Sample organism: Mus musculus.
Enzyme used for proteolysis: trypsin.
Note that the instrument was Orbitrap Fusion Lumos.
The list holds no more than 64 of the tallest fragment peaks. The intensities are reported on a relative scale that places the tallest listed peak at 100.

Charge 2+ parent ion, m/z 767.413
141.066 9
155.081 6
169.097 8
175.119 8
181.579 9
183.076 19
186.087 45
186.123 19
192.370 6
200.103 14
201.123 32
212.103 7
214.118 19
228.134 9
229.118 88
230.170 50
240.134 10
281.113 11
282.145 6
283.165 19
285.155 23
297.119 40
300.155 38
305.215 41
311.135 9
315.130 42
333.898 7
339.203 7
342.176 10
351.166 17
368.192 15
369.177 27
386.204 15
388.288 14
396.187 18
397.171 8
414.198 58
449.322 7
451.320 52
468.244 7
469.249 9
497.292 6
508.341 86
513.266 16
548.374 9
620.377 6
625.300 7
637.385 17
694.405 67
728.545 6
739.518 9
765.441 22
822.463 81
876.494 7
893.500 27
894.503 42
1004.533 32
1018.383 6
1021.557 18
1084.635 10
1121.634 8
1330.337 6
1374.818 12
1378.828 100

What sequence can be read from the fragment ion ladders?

Precursor neutral mass is 1532.811 Da (m/z 767.413, charge state 2+).

From the C-terminus, the y series, with water plus one proton (19.018) as its origin:
y1 451.320: +432.302 = K(+304.21)
y2 508.341: +57.021 = G
y3 637.385: +129.044 = E
y4 694.405: +57.020 = G
y5 765.441: +71.036 = A
y6 822.463: +57.022 = G
y7 893.500: +71.037 = A
y8 1021.557: +128.057 = Q
The last y ion falls 512.26 short of MH+, which corresponds to an unread stretch

The b-ion series, read from the N-terminus, with a start of 1.007 (one proton):
b2 229.118: +228.111 = a gap, perhaps D + L/I, or E + V, or M + P
b3 300.155: +71.037 = A
b4 414.198: +114.043 = N
b5 513.266: +99.068 = V

Partial sequence: [228.111]ANVQAGAGEGK[+304.2071].

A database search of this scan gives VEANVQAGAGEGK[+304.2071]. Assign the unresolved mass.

228.111: VE, 228.111 by calculation
The whole peptide comes to 1532.812 Da, against 1532.811 measured.

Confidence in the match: 0.99
What each peak is: 186.087 -> int(AN) | 186.123 -> int(NV-CO) | 200.103 -> int(QA) | 201.123 -> a(2) | 214.118 -> int(NV) | 228.134 -> int(VQ) | 229.118 -> b(2) | 282.145 -> b(3)-H2O | 285.155 -> int(ANV) | 297.119 -> int(EAN-H2O) | 300.155 -> b(3) | 305.215 -> whole tag | 315.130 -> int(EAN) | 342.176 -> int(NVQ) | 386.204 -> a(4) | 396.187 -> b(4)-H2O | 397.171 -> b(4)-NH3 | 414.198 -> b(4) | 451.320 -> y(1) | 508.341 -> y(2) | 513.266 -> b(5) | 637.385 -> y(3) | 694.405 -> y(4) | 765.441 -> y(5) | 822.463 -> y(6) | 893.500 -> y(7) | 1004.533 -> y(8)-NH3 | 1021.557 -> y(8)